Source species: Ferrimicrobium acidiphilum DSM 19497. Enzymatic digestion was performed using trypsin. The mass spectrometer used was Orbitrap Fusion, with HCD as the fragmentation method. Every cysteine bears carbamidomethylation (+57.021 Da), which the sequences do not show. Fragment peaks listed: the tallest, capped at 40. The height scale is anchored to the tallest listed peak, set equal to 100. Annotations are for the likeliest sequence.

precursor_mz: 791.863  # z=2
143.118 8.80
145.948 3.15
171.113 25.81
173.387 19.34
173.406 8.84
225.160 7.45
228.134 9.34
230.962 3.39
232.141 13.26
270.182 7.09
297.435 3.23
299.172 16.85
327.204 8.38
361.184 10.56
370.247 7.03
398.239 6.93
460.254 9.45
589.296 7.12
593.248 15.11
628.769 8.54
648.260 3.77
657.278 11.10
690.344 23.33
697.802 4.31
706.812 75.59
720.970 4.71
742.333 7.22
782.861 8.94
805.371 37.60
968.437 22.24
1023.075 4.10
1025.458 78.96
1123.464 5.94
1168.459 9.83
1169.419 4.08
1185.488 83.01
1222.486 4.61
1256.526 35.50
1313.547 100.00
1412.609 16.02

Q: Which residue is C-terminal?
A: Arginine, written R.

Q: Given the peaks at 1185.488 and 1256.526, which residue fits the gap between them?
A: The spacing comes out at 71.038. That corresponds to alanine (A), residue mass 71.037.

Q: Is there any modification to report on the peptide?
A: Yes. Modification(s): deamidation on Q13.

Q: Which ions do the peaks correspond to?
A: 232.141 [y(2) +GR]; 361.184 [y(3) +Q(deam)]; 460.254 [y(4) +V]; 589.296 [y(5) +E]; 690.344 [y(6) +T]; 805.371 [y(7) +D]; 968.437 [y(8) +Y]; 1025.458 [y(9) +G]; 1185.488 [y(10) +C]; 593.248 [y(10)(2+)]; 1256.526 [y(11) +A]; 628.769 [y(11)(2+)]; 1313.547 [y(12) +G]; 657.278 [y(12)(2+)]; 1412.609 [y(13) +V]; 706.812 [y(13)(2+)]; 742.333 [y(14)(2+) +A]; 171.113 [b(2) +VA]; 270.182 [b(3) +V]; 327.204 [b(4) +G]; 398.239 [b(5) +A]; 1168.459 [y(10)-NH3]; 697.802 [y(13)-H2O(2+)]; 143.118 [a(2)]; 370.247 [a(5)]; 782.861 [precursor-H2O(2+)]; 228.134 [internal AVG]; 299.172 [internal AVGA]

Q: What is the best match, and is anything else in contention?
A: VAVGACGYDTEVQ(deam)GR [99%]

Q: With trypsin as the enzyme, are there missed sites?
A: Zero missed sites.

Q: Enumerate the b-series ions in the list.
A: b2, b3, b4 and b5.

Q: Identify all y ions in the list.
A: y2, y3, y4, y5, y6, y7, y8, y9, y10, y11, y12, y13 and y14.

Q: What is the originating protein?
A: dTDP-glucose 4,6-dehydratase (rfbB, A0A0D8FUD2), residues 270 to 284.